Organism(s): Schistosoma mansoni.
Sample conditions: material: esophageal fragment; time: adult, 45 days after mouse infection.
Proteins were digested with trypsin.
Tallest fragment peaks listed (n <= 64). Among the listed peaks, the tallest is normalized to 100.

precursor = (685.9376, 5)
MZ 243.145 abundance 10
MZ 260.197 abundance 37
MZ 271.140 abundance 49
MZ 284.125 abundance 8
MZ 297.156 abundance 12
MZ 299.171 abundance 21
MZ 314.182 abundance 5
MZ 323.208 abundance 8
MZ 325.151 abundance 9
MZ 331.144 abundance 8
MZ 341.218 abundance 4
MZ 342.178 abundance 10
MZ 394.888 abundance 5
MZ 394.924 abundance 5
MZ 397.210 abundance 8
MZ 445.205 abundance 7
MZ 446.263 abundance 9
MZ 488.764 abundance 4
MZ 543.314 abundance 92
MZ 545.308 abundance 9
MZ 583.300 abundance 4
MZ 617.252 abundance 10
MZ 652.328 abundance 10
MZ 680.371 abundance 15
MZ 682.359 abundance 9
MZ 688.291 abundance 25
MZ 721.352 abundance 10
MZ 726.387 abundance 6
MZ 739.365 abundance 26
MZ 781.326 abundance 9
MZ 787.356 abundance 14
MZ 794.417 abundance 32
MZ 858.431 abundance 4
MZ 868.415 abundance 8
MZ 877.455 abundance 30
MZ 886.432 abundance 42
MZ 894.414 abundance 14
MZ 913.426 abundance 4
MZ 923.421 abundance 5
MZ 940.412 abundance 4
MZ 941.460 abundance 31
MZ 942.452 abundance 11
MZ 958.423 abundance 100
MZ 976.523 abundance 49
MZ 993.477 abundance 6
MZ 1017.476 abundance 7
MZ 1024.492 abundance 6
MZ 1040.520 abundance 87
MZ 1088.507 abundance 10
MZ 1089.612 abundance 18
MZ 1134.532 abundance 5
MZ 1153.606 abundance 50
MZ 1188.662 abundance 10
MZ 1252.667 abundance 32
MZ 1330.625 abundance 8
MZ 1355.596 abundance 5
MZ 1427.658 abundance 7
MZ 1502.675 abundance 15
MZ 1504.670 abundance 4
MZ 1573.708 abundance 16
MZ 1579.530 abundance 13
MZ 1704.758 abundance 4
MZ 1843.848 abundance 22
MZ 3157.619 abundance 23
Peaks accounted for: a3 (243.145), y2 (260.197), b3 (271.140), int. PGE (284.125), int. AQV (299.171), a4 (314.182), int. PPK (323.208), b4-NH3 (325.151), int. MAQ (331.144), int. QVI (341.218), b4 (342.178), int. PGEI (397.210), int. DSKN (445.205), y4 (446.263), y5 (543.314), int. PPKEAE (652.328), y6 (680.371), y12-NH3^2 (682.359), y13^2 (726.387), y7 (794.417), y8-CH4SO (877.455), b18-H2O^2 (913.426), b10-H2O (940.412), y8 (941.460), b10 (958.423), y9-CH4SO (976.523), y9 (1040.520), y10-CH4SO (1089.612), y10 (1153.606), y11 (1252.667), b18 (1843.848)
Proposed sequence: GNVAGDSKNDPPKEAESFMAQVIVM(+15.99)NHPGEIK (prob. 90%)
PTMs: oxidation on M25; Precursor error: +3.6 ppm; Explained intensity: 69%; Bonds covered: 14 of 31; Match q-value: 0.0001; Source protein: Elongation factor 1-alpha (G4VAD2); Residues: 327-358; Species: Schistosoma mansoni; Stretches of unproven order: G1-V3, G5-D10, P11-F18, A20-Q21, G29-E30, I31-K32